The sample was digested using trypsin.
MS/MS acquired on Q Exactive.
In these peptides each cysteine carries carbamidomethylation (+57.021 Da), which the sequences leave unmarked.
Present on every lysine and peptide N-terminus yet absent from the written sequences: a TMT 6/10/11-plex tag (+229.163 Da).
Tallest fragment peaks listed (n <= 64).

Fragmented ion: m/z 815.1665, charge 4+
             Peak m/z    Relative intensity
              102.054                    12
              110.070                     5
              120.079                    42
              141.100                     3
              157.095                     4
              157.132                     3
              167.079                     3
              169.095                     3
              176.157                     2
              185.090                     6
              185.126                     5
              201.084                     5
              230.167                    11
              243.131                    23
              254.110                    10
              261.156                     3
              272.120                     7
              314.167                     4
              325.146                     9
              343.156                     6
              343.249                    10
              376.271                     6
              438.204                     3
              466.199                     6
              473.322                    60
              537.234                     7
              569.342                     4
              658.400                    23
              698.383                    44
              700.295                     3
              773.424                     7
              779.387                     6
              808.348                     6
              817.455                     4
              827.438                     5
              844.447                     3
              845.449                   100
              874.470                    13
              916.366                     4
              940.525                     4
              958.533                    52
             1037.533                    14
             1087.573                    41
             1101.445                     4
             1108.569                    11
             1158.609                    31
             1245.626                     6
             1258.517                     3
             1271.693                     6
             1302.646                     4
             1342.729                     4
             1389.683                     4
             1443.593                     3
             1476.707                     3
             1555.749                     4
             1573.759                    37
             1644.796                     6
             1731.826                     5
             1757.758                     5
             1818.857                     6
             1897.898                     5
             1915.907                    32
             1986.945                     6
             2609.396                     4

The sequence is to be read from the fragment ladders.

The precursor is at m/z 815.1665, its charge is 4+, and its neutral mass is 3256.637 Da.

y ions in order from the C-terminus, measured from water plus a proton (19.018):
y1 376.271: +357.253 = K(+229.16)
y2 473.322: +97.051 = P
y4 658.400: +185.078 = tentatively A + N, or G + Q, order unknown
y5 773.424: +115.024 = D
y6 874.470: +101.046 = T
y7 1037.533: +163.063 = Y
y8 1108.569: +71.036 = A
y9 1245.626: +137.057 = H
y10 1302.646: +57.020 = G
y11 1389.683: +87.037 = S
y12 1476.707: +87.024 = S
y13 1573.759: +97.052 = P
y14 1644.796: +71.037 = A
y15 1731.826: +87.030 = S
y16 1818.857: +87.031 = S
y17 1915.907: +97.050 = P
y18 1986.945: +71.038 = A
From the last y ion up to MH+: 1270.70 = a gap that this step does not resolve

b-ion series, N-terminus onward, starting at 1.007 (a proton):
b1 343.249: +342.242 = L/I with the terminal +229.16
b3 569.342: +226.093 = tentatively E + P, order unknown
b4 698.383: +129.041 = E
b5 845.449: +147.066 = F
b6 958.533: +113.084 = L/I
b7 1087.573: +129.040 = E
b8 1158.609: +71.036 = A
b9 1271.693: +113.084 = L/I
b10 1342.729: +71.036 = A

Putting the steps together: L[226.093]EFLEALAPSSAPSSGHAYTD[185.078]PK. This is not a full sequence. Mass does not tell L from I, so L stands for either.

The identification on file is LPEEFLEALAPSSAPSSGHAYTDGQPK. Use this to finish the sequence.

226.093 = PE (calculated 226.095)
185.078 = GQ (calculated 185.080)
Whole peptide: calculated 3256.666 Da, measured 3256.637.

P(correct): 99%
Marked peaks: imm E = 102.054 | imm H = 110.070 | imm F = 120.079 | internal-AP-CO = 141.100 | internal-PS-CO = 157.095 | internal-AL-CO = 157.132 | internal-PS-H2O = 167.079 | internal-AP = 169.095 | internal-PS = 185.090 | internal-AL = 185.126 | internal-EA = 201.084 | cleaved tag = 230.167 | internal-LE = 243.131 | internal-PSS-H2O = 254.110 | internal-FL = 261.156 | internal-PSS = 272.120 | internal-LEA = 314.167 | internal-APSS = 343.156 | b1 = 343.249 | y1 = 376.271 | internal-PSSGH = 466.199 | y2 = 473.322 | internal-PSSGHA = 537.234 | b3 = 569.342 | y4 = 658.400 | b4 = 698.383 | y5 = 773.424 | a5 = 817.455 | b5-H2O = 827.438 | b5 = 845.449 | y6 = 874.470 | b6-H2O = 940.525 | b6 = 958.533 | y7 = 1037.533 | b7 = 1087.573 | y8 = 1108.569 | b8 = 1158.609 | y9 = 1245.626 | b9 = 1271.693 | y10 = 1302.646 | b10 = 1342.729 | y11 = 1389.683 | y12 = 1476.707 | y13-H2O = 1555.749 | y13 = 1573.759 | y14 = 1644.796 | y15 = 1731.826 | y16 = 1818.857 | y17-H2O = 1897.898 | y17 = 1915.907 | y18 = 1986.945